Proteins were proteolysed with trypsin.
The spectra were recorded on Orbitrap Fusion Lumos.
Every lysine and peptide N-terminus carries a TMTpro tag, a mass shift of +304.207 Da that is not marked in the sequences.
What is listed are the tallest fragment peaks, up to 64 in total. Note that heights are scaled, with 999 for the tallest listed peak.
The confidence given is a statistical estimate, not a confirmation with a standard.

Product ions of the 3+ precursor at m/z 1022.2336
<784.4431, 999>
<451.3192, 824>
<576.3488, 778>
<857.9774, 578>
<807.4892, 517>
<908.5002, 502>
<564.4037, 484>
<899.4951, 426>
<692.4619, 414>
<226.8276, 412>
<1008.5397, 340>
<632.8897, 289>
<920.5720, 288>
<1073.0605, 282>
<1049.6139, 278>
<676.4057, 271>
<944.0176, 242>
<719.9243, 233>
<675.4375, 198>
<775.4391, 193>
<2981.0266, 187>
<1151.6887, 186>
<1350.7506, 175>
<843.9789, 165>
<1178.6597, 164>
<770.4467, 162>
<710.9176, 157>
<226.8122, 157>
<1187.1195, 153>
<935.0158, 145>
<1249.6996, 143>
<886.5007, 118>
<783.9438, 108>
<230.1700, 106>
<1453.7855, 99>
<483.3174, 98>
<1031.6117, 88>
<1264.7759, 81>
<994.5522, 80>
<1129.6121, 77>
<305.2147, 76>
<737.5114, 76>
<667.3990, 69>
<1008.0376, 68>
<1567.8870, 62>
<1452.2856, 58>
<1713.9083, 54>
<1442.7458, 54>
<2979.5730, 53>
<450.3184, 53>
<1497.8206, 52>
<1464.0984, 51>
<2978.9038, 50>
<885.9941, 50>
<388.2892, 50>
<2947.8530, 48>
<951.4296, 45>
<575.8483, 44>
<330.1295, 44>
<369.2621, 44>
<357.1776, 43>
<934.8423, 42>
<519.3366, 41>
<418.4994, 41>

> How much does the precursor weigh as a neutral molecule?
The calculation (m/z − 1.00728) × 3 returns 3063.679 Da.

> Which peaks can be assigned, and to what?
b9++ at 784.4431 | y1 at 451.3192 | b5++ at 576.3488 | b10++ at 857.9774 | y4 at 807.4892 | b11++ at 908.5002 | y2 at 564.4037 | b11-H2O++ at 899.4951 | y3 at 692.4619 | b13++ at 1008.5397 | b6++ at 632.8897 | y5 at 920.5720 | b14++ at 1073.0605 | y6 at 1049.6139 | b7++ at 676.4057 | b12++ at 944.0176 | b8++ at 719.9243 | y3-NH3 at 675.4375 | b9-H2O++ at 775.4391 | b5 at 1151.6887 | y9 at 1350.7506 | y7 at 1178.6597 | b8-H2O++ at 710.9176 | b16++ at 1187.1195 | b12-H2O++ at 935.0158 | y8 at 1249.6996 | b3++ at 483.3174 | y6-H2O at 1031.6117 | b6 at 1264.7759 | b15++ at 1129.6121 | cleaved tag at 305.2147 | b1 at 737.5114 | b7-H2O++ at 667.3990 | b9 at 1567.8870 | y10 at 1497.8206 | int AEE at 330.1295 | b1++ at 369.2621 | int LDQ at 357.1776

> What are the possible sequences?
KVEADLSSEFTAEELDQLK, probability 0.99

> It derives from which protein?
Fused isobutyryl-CoA mutase (icmF, Q6MLZ8), residues 479 to 497.